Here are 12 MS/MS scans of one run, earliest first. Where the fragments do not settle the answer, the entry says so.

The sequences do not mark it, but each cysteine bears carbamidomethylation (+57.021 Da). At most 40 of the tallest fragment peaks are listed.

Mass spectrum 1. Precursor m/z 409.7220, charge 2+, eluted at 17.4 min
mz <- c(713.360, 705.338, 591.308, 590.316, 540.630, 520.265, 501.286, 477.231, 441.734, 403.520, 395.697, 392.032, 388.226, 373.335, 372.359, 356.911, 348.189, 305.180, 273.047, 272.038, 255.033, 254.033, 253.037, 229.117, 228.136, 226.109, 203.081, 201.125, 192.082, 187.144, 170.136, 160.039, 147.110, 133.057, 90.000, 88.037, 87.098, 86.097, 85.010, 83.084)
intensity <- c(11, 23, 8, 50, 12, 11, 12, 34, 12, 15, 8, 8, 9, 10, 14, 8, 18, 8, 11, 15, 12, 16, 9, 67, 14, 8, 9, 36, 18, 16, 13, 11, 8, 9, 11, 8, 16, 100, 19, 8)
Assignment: LDLESNK
Posterior probability: 0.90
Runners-up: none close
Modified residues: none
Fragment matches: Imm-L/I 86.097 | b2 229.117 | y5 590.316 | a2 201.125 | y4 477.231 | y6 705.338 | y3 348.189 | y1 147.110

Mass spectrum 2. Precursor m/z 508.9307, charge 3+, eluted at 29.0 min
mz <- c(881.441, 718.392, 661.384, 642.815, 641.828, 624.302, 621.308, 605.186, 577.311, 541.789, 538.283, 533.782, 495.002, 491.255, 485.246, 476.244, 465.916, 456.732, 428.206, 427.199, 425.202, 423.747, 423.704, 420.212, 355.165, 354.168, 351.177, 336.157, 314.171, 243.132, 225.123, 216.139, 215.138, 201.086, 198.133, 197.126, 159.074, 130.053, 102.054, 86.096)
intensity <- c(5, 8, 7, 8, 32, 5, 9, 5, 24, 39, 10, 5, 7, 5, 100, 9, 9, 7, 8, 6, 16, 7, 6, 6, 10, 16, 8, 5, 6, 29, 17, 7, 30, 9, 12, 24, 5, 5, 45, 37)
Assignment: EIEAIGGHVQASASR
Posterior probability: 0.99
Runners-up: none close
Modified residues: none
Fragment matches: y10++ 485.246 | a1 102.054 | y11++ 541.789 | Imm-L/I 86.096 | y13++ 641.828 | a2 215.138 | b2 243.132 | y12++ 577.311 | b2-H2O 225.123 | b3-H2O 354.168 | b4-H2O 425.202 | b5-H2O 538.283 | y14+++ 465.916 | y10-H2O++ 476.244 | internal EA 201.086 | y7-NH3++ 351.177 | y7 718.392 | a2 isotope 216.139 | y9++ 456.732 | y4 420.212 | internal IEA 314.171 | y5 491.255

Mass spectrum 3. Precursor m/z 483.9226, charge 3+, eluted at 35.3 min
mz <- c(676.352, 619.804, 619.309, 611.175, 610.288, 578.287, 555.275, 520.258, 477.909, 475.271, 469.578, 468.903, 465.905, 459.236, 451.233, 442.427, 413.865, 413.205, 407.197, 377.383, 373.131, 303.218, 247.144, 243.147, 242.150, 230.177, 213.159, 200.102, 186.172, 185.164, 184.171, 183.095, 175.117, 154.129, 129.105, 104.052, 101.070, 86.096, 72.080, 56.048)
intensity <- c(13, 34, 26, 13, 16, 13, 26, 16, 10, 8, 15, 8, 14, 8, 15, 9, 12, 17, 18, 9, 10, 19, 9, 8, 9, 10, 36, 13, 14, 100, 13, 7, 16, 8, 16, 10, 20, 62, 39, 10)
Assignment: VLQAMQLM(ox)TDKR
Posterior probability: 0.65
Runners-up: VLQAM(ox)QLMTDKR [0.25]
The peaks do not settle the modification site.
Fragment matches, assuming the first: a2 185.164 | Imm-L/I 86.096 | Imm-V 72.080 | b2 213.159 | y10++ 619.309 | y9++ 555.275 | Imm-Q 101.070 | y2 303.218 | y10+++ 413.205 | y1 175.117 | y10-H2O++ 610.288 | internal QA 200.102 | Imm-M 104.052 | internal LQ 242.150

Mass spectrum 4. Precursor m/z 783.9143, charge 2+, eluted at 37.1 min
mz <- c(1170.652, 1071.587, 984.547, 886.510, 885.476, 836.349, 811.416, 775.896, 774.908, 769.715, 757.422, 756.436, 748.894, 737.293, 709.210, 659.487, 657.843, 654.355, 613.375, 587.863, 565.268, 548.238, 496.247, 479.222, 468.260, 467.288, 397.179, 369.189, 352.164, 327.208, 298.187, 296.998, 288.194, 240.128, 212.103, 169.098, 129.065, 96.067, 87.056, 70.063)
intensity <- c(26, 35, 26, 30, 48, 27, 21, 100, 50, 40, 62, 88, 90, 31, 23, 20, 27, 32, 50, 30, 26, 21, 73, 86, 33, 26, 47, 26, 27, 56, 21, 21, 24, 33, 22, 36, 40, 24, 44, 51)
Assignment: APNNVSVEGSQPVIR
Posterior probability: 0.90
Runners-up: none close
Modified residues: none
Fragment matches: y7 756.436 | b5-NH3 479.222 | b5 496.247 | Imm-P 70.063 | precursor-H2O++ 774.908 | y8 885.476 | b4 397.179 | Imm-N 87.056 | b2 169.098 | y10 1071.587 | a5 468.260 | b6-H2O 565.268 | a4 369.189 | y9 984.547 | y11 1170.652

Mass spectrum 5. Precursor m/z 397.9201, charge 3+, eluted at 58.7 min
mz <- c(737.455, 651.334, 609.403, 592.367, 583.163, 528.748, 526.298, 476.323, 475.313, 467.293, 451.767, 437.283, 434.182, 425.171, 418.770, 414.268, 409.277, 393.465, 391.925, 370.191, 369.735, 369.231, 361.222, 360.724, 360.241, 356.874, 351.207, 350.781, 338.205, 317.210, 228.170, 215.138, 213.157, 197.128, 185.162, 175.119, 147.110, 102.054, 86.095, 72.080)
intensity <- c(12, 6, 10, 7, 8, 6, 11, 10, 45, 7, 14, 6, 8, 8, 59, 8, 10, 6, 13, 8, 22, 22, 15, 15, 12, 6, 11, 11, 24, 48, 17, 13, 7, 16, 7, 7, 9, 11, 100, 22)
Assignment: EILVQHLLVK
Posterior probability: 0.95
Runners-up: none close
Modified residues: none
Fragment matches: Imm-L/I 86.095 | y7++ 418.770 | y8+++ 317.210 | y8++ 475.313 | b3-H2O 338.205 | Imm-V 72.080 | y6++ 369.231 | y2-H2O 228.170 | y6-NH3++ 360.724 | a2 215.138 | y6 737.455 | a1 102.054 | y5 609.403 | y1 147.110 | y5-NH3 592.367 | internal LV 213.157 | internal LV-CO 185.162 | b4-H2O 437.283

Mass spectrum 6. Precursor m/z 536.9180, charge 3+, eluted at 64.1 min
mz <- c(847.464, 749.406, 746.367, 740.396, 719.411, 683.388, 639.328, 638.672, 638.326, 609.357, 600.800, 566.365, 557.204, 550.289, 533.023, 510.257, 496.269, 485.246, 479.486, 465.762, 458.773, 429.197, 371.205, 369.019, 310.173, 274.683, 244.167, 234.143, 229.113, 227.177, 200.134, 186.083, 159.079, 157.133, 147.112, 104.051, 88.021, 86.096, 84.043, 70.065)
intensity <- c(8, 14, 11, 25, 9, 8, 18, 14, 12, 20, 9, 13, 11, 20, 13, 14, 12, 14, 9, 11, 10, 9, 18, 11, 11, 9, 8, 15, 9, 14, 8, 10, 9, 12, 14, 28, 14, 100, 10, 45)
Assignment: NCDPDGPLMLYVSK
Posterior probability: 0.90
Runners-up: none close
Modified residues: only the fixed ones
Fragment matches: Imm-L/I 86.096 | Imm-P 70.065 | Imm-M 104.051 | y6 740.396 | y5 609.357 | y2 234.143 | y1 147.112 | y4 496.269

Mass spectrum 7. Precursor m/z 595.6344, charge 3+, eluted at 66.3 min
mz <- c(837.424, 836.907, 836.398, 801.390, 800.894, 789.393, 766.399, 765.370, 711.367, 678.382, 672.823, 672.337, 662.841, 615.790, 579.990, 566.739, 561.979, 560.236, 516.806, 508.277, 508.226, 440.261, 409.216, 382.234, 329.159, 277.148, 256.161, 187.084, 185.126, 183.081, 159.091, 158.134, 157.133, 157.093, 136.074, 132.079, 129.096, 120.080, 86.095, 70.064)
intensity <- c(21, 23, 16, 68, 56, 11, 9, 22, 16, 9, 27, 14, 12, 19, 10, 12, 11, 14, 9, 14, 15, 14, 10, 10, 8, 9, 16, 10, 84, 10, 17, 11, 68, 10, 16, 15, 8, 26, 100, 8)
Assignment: LAAWLEEFNKSDAYK
Posterior probability: 0.90
Runners-up: none close
Modified residues: none
Fragment matches: Imm-L/I 86.095 | b2 185.126 | a2 157.133 | y13++ isotope 801.390 | y13++ 800.894 | Imm-F 120.080 | y12++ 765.370 | y10++ 615.790 | Imm-W 159.091 | b3 256.161 | y14++ 836.398 | Imm-Y 136.074 | y6 711.367 | y11++ 672.337 | internal AAW 329.159

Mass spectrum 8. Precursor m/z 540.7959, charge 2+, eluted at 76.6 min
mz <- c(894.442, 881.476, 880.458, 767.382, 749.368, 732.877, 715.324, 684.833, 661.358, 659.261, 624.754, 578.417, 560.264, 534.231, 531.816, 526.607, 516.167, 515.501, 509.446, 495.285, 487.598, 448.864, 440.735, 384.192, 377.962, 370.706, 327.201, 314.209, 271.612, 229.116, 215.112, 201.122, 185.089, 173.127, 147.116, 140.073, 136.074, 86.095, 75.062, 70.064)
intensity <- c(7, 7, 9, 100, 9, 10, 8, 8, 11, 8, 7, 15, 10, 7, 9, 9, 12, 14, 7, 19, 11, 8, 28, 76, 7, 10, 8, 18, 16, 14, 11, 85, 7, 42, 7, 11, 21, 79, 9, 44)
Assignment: SLIPSFFGGR
Posterior probability: 0.30
Runners-up: SIIPSFFGGR [0.30]; another sequence or form [0.40]
I/L variants: identical fragment masses.
Fragment matches, assuming the first: y7 767.382 | b2 201.122 | Imm-L/I 86.095 | y7++ 384.192 | Imm-P 70.064 | a2 173.127 | y8++ 440.735 | b3 314.209 | y2-NH3 215.112 | y7-H2O 749.368 | y8 880.458 | internal PS 185.089

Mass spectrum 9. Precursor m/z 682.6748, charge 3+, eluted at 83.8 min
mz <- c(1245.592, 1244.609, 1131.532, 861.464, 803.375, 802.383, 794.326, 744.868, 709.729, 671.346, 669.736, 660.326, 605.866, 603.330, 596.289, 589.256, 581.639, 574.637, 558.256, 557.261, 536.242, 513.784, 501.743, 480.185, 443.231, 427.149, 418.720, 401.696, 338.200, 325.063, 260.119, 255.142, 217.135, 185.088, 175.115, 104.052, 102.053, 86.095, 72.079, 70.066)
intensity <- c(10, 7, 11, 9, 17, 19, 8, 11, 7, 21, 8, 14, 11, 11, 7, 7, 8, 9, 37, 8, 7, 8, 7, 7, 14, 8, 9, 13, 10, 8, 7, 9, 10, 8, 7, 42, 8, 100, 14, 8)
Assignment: EAAFQIINDELMLDGNPR
Posterior probability: 0.90
Runners-up: none close
Modified residues: none
Fragment matches: Imm-L/I 86.095 | Imm-M 104.052 | y5 558.256 | y6 671.346 | y7 802.383 | y4 443.231 | b6 660.326 | y7++ 401.696 | b10 1131.532 | y2-NH3 255.142 | a1 102.053 | Imm-P 70.066 | b11 1244.609 | y1 175.115

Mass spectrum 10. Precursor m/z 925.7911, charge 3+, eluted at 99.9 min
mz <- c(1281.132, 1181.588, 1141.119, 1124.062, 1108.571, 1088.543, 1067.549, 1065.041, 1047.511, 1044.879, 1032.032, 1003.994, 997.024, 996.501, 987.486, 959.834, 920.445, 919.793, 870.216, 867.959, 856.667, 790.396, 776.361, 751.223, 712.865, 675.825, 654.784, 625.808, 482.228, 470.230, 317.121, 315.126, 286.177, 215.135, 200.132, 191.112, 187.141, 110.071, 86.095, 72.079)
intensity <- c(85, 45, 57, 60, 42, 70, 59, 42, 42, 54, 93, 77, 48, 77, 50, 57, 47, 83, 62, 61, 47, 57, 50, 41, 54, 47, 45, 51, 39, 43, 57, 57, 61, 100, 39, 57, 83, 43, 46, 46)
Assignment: TLAENAGLNAMEIISSLYAEHASGNAK
Posterior probability: 0.60
Runners-up: another sequence or form [0.40]
Fragment matches: y25++ 1281.132 | precursor-H2O+++ 919.793 | y21++ 1088.543 | b3 286.177 | y22++ 1124.062 | Imm-L/I 86.095 | Imm-H 110.071

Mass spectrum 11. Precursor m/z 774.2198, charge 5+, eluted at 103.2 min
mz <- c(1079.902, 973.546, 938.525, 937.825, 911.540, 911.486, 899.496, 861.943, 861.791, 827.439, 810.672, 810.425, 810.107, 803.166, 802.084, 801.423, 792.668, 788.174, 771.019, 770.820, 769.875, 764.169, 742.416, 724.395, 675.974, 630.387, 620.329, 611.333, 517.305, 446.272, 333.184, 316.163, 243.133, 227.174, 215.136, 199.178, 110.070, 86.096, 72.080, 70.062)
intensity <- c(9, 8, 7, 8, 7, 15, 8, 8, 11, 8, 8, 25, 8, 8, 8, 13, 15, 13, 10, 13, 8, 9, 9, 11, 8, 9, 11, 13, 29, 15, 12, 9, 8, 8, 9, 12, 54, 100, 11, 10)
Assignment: LIYRPDNGEILGVHIFGLHAADLIHEASNAIALGTR
Posterior probability: 0.90
Runners-up: none close
Modified residues: none
Fragment matches: Imm-L/I 86.096 | Imm-H 110.070 | y5 517.305 | y4 446.272 | b8-H2O 911.486 | precursor-NH3^5 770.820 | b22+++ 801.423 | a2 199.178 | y3 333.184 | y12++ 620.329 | y25+++ 861.791 | Imm-V 72.080 | y14-H2O++ 724.395 | precursor-NH3^5 isotope 771.019 | Imm-P 70.062 | b30+++ 1079.902 | y6 630.387 | y3-NH3 316.163 | y10 973.546 | internal EI 243.133 | b2 227.174 | y26+++ 899.496

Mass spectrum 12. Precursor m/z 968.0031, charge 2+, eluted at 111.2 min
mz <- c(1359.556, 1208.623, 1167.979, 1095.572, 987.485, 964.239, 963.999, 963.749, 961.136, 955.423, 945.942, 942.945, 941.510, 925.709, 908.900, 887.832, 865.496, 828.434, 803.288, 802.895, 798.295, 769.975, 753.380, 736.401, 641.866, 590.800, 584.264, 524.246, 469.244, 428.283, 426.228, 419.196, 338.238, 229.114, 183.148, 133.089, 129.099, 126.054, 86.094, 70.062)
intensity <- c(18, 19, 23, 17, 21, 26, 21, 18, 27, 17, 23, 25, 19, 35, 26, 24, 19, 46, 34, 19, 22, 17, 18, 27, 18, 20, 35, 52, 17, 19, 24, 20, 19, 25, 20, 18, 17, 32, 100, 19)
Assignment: FYNVVIEELPSNVADLL
Posterior probability: 0.60
Runners-up: another sequence or form [0.40]
Fragment matches: Imm-L/I 86.094 | b4 524.246 | y8 828.434 | internal PSNVAD 584.264 | b6 736.401 | internal PSNVA 469.244

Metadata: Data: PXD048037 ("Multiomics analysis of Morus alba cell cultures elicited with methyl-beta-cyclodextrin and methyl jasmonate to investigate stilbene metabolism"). The sample was prepared from Morus alba. Recorded for this sample: material: suspension culture cells; extract: total protein, phenol extraction, tryptic digest; time: 24 h. Proteolytic enzyme: trypsin. MS instrument: 6550 iFunnel Q-TOF LC/MS | fragmentation: CID.